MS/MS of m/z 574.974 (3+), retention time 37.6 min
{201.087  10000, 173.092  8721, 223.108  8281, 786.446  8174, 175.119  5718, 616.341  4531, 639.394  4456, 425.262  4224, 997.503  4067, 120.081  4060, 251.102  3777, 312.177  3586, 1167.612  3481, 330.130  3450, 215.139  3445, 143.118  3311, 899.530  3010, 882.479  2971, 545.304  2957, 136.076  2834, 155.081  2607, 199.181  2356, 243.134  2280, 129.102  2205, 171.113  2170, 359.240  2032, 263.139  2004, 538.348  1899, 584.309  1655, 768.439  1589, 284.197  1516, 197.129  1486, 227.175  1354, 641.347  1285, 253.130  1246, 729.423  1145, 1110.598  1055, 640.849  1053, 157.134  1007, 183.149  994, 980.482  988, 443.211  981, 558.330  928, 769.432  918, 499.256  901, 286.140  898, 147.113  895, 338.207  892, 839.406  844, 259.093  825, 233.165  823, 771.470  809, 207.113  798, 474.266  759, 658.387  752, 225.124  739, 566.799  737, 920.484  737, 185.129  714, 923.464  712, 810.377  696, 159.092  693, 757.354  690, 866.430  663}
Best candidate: AEELLGLDNETILHR - 99%
Formula: C74H123N21O26; Cleavages seen: 13 of 14; Peptide ends: one end was not made by the enzyme; Order not fixed by the main ion series: A1-E2
Peak identities: 143.118 (internal LG-CO), 171.113 (internal LG), 173.092 (a2), 175.119 (y1), 197.129 (internal TI-H2O), 199.181 (internal LL-CO), 201.087 (b2), 215.139 (internal TI), 225.124 (internal EL-H2O), 227.175 (internal LL), 243.134 (internal EL), 259.093 (internal EE), 284.197 (internal LLG), 286.140 (internal GLD), 312.177 (y2), 330.130 (b3), 425.262 (y3), 443.211 (b4), 499.256 (y8++), 538.348 (y4), 584.309 (y10++), 639.394 (y5), 640.849 (y11++), 641.347 (y11++ isotope), 768.439 (y6), 882.479 (y7), 980.482 (y8-NH3), 997.503 (y8), 1110.598 (y9), 1167.612 (y10)

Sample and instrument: Digested with trypsin. Instrument = Q Exactive.